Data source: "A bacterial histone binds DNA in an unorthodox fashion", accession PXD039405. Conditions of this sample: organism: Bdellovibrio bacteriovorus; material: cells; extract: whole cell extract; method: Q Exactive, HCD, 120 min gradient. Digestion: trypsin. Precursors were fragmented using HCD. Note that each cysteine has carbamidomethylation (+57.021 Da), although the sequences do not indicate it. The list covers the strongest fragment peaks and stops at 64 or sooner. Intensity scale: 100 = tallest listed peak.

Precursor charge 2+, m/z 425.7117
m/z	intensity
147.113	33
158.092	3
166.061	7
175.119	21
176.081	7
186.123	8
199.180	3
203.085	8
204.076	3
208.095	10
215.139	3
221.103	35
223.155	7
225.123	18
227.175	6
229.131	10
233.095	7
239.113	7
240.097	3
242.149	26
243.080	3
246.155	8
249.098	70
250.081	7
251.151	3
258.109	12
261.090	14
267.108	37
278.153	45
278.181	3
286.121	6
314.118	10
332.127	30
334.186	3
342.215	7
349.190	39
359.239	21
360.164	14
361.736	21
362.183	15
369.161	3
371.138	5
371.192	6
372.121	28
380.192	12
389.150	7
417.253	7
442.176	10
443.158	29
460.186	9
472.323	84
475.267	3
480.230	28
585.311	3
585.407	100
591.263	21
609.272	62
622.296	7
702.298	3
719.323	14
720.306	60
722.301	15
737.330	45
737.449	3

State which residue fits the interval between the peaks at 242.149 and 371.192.
They sit 129.043 apart, and that matches glutamate (E) (residue mass 129.043).

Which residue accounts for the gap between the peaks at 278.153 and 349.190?
A difference of 71.037 is observed; it matches alanine (A), residue mass 71.037.

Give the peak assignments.
147.113	y1 +K
278.153	y2 +M
349.190	y3 +A
480.230	y4 +M
609.272	y5 +E
737.330	y6 +Q
242.149	b2 +LQ
371.192	b3 +E
591.263	y5-H2O
719.323	y6-H2O
720.306	y6-NH3
360.164	y6-H2O 2+
225.123	b2-NH3
314.118	int EMA-H2O
332.127	int EMA
371.138	int QEM-H2O
389.150	int QEM
460.186	int QEMA

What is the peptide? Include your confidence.
  LQEMAMK (0.99)
Apparently also in the isolation window: EHILLAR, charge 2, m/z 426.26; its peaks: y1 175.119, y2 246.155, b2 267.108, y3 359.239, b3 380.192, y4 472.323, y5 585.407